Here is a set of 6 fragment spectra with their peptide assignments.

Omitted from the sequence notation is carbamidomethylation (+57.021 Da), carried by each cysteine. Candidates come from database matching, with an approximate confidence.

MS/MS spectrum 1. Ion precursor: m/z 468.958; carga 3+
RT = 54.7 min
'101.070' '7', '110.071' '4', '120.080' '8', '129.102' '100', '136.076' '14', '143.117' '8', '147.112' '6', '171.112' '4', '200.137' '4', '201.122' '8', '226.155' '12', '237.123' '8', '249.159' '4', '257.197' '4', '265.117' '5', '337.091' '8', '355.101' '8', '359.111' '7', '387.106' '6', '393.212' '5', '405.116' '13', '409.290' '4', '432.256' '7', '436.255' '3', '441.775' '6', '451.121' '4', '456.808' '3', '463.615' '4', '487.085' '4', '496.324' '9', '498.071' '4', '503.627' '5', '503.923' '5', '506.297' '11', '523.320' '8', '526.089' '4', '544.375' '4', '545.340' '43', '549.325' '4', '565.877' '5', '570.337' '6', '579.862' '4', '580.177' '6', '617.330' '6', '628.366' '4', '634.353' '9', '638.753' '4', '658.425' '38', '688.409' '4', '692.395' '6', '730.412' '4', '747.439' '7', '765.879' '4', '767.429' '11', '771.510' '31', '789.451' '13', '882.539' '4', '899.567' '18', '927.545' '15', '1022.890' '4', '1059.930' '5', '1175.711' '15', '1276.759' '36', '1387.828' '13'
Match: KTYIQLLIREK
Est. probability: 99%
Runners-up: none found
Protein: Nuclear pore complex protein Nup107 (NUP107, P57740)
Residues: 574-584
Neutral mass: 1403.852 Da
Assignments: 101.070 = imm(Q); 129.102 = y1-H2O+; 136.076 = imm(Y); 147.112 = y1+; 393.212 = b3+; 432.256 = y3+; 441.775 = y7-NH3++; 506.297 = b4+; 545.340 = y4+; 617.330 = b5-NH3+; 634.353 = b5+; 658.425 = y5+; 730.412 = b6-NH3+; 747.439 = b6+; 771.510 = y6+; 882.539 = y7-NH3+; 899.567 = y7+; 1175.711 = y9+; 1276.759 = y10+

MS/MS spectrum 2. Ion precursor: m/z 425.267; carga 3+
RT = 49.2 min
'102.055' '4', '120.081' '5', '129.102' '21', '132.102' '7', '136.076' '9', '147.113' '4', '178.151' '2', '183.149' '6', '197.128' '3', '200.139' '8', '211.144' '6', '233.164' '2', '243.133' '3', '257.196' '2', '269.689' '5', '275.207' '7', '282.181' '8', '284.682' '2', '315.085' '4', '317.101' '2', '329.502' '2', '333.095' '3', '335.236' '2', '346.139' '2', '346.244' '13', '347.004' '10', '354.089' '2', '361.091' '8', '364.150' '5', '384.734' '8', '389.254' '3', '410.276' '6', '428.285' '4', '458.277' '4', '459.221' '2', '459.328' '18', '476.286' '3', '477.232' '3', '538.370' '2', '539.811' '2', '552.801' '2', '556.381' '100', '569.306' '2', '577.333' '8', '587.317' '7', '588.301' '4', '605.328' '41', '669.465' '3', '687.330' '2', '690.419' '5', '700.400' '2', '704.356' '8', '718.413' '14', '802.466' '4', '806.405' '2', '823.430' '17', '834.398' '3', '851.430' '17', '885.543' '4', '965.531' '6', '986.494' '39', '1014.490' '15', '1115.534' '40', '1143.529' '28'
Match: KLFSELPLAKK
Est. probability: 99%
Runners-up: none found
Protein: Small ribosomal subunit protein mS33 (MRPS33, Q9Y291)
Residues: 35-45
Neutral mass: 1272.779 Da
Assignments: 102.055 = imm(E); 120.081 = imm(F); 129.102 = y1-H2O+; 147.113 = y1+; 183.149 = internal LP-CO; 200.139 = internal AK; 211.144 = internal LP; 243.133 = internal EL; 257.196 = y2-H2O+; 275.207 = y2+; 282.181 = internal PLA; 335.236 = y6++; 346.139 = internal FSE-H2O; 346.244 = y3+; 364.150 = internal FSE; 389.254 = b3+; 410.276 = internal PLAK; 458.277 = b4-H2O+; 459.328 = y4+; 476.286 = b4+; 477.232 = internal LFSE; 556.381 = y5+; 577.333 = a5+; 587.317 = b5-H2O+; 588.301 = b5-NH3+; 605.328 = b5+; 669.465 = y6+; 690.419 = a6+; 700.400 = b6-H2O+; 718.413 = b6+; 885.543 = y8+

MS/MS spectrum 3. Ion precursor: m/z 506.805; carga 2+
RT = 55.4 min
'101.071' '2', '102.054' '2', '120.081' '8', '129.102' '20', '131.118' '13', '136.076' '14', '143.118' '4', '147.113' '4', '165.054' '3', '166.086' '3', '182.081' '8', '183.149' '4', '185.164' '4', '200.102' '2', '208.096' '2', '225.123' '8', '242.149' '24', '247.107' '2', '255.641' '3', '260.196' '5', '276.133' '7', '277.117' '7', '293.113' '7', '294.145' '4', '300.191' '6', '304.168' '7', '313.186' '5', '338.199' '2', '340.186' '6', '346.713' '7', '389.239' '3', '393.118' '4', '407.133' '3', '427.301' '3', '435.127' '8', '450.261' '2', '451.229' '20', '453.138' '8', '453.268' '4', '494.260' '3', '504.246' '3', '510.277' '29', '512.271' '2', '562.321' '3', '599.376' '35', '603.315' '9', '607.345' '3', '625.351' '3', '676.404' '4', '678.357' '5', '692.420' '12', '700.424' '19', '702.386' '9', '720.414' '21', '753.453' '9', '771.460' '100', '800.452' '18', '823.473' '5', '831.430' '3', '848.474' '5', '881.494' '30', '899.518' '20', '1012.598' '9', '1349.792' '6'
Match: IQATPLELK
Est. probability: 99%
Runners-up: none found
Protein: NADH dehydrogenase [ubiquinone] 1 alpha subcomplex subunit 9, mitochondrial (NDUFA9, Q16795)
Residues: 340-348
Neutral mass: 1011.595 Da
Assignments: 101.071 = imm(Q); 102.054 = imm(E); 129.102 = y1-H2O+; 147.113 = y1+; 200.102 = internal QA; 225.123 = b2-NH3+; 242.149 = b2+; 260.196 = y2+; 300.191 = y5++; 313.186 = b3+; 340.186 = internal PLE; 389.239 = y3+; 450.261 = y8++; 453.268 = internal PLEL; 494.260 = b5-NH3+; 599.376 = y5+; 607.345 = b6-NH3+; 700.424 = y6+; 753.453 = y7-H2O+; 771.460 = y7+; 899.518 = y8+; 1012.598 = precursor+

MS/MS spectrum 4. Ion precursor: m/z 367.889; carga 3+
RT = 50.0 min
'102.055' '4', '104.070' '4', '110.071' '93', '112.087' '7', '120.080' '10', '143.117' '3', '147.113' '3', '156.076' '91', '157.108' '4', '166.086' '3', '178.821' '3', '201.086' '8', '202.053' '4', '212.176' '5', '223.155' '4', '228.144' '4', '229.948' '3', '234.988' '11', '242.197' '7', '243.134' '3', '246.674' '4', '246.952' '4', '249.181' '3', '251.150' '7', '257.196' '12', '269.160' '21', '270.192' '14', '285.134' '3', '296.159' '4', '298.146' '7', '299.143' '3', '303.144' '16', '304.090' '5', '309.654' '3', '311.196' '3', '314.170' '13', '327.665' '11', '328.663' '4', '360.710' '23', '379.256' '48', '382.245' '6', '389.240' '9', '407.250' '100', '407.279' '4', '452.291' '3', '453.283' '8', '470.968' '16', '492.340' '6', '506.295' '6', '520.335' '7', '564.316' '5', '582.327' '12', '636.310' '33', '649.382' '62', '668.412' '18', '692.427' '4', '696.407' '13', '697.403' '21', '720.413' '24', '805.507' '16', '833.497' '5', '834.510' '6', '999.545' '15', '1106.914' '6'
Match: RLHIEALLH
Est. probability: 99%
Runners-up: none found
Protein: Insulin-degrading enzyme (IDE, P14735)
Residues: 722-730
Neutral mass: 1100.645 Da
Assignments: 102.055 = imm(E); 110.071 = imm(H); 112.087 = imm(R-NH3); 156.076 = y1+; 201.086 = internal EA; 242.197 = a2+; 243.134 = internal IE; 251.150 = y2-H2O+; 269.160 = y2+; 270.192 = b2+; 296.159 = internal IEA-H2O; 314.170 = internal IEA; 360.710 = b6++; 379.256 = a3+; 382.245 = y3+; 389.240 = b3-H2O+; 407.250 = b3+; 453.283 = y4+; 492.340 = a4+; 520.335 = b4+; 564.316 = y5-H2O+; 582.327 = y5+; 649.382 = b5+; 720.413 = b6+; 805.507 = a7+; 833.497 = b7+

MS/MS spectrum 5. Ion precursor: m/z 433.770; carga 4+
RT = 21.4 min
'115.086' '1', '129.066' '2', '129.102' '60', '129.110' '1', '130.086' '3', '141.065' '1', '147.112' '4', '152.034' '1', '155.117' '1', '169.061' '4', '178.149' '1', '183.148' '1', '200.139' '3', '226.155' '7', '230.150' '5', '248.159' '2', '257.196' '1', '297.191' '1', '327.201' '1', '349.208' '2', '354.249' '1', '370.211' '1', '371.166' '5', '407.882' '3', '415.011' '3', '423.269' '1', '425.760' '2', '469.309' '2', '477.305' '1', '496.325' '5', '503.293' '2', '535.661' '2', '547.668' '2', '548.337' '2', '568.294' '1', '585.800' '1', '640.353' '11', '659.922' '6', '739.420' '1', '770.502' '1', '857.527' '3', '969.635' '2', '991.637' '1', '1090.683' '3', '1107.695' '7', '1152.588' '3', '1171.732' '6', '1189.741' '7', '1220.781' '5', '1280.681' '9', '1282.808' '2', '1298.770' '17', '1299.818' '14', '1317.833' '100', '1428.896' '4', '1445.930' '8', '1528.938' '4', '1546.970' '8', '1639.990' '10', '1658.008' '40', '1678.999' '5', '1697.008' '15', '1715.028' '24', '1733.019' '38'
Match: GQTKPIFRKKAKTTK
Est. probability: 99%
Runners-up: none found
Neutral mass: 1731.051 Da
Assignments: 129.102 = y1-H2O+; 130.086 = y1-NH3+; 147.112 = y1+; 169.061 = b2-NH3+; 200.139 = internal KA; 226.155 = internal KP; 230.150 = y2-H2O+; 248.159 = y2+; 257.196 = internal KK; 327.201 = internal TKP; 349.208 = y3+; 477.305 = y4+; 548.337 = y5+; 770.502 = internal PIFRKK; 1107.695 = y9+; 1220.781 = y10+; 1299.818 = y11-H2O+; 1317.833 = y11+; 1428.896 = y12-NH3+; 1445.930 = y12+; 1546.970 = y13+; 1658.008 = y14-NH3+

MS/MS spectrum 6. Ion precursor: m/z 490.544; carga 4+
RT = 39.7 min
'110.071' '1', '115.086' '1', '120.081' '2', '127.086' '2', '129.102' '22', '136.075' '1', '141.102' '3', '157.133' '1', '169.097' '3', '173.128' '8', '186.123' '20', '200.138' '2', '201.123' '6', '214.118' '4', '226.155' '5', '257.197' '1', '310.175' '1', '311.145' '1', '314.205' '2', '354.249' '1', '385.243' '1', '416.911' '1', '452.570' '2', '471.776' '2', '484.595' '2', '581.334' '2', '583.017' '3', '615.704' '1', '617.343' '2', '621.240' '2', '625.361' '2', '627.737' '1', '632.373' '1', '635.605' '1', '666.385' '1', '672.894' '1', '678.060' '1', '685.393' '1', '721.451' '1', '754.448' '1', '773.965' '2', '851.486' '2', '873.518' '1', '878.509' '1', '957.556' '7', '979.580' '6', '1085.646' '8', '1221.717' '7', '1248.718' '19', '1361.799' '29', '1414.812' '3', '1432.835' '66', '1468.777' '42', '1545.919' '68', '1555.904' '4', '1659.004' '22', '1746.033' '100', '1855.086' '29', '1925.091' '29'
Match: NVSLLALYKGKKERPRS
Est. probability: 95%
Runners-up: none found
Protein: Small ribosomal subunit protein uS12 (RPS23, P62266)
Residues: 127-143
Neutral mass: 1958.147 Da
Assignments: 136.075 = imm(Y); 173.128 = internal SL-CO; 186.123 = a2+; 201.123 = internal SL; 214.118 = b2+; 257.197 = internal KK; 314.205 = internal SLL; 385.243 = internal SLLA; 416.911 = y10+++; 615.704 = y16+++; 672.894 = y11-NH3++; 873.518 = y15++; 957.556 = y8+; 1085.646 = y9+; 1248.718 = y10+; 1361.799 = y11+; 1414.812 = y12-H2O+; 1432.835 = y12+; 1545.919 = y13+; 1659.004 = y14+; 1746.033 = y15+

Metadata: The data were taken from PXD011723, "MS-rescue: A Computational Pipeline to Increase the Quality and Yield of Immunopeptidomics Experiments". Species: Homo sapiens. Immunopeptidomics of the Jurkat T-cell leukemia line, in which HLA class I peptides were isolated after cell lysis with different detergents at concentrations above or below their critical micelle concentration. The data serve to test a computational pipeline that refines peptide-spectrum assignment using the HLA allele binding specificities of the cell line. No protease was added before measurement. Mass spectrometer: Orbitrap Fusion Lumos.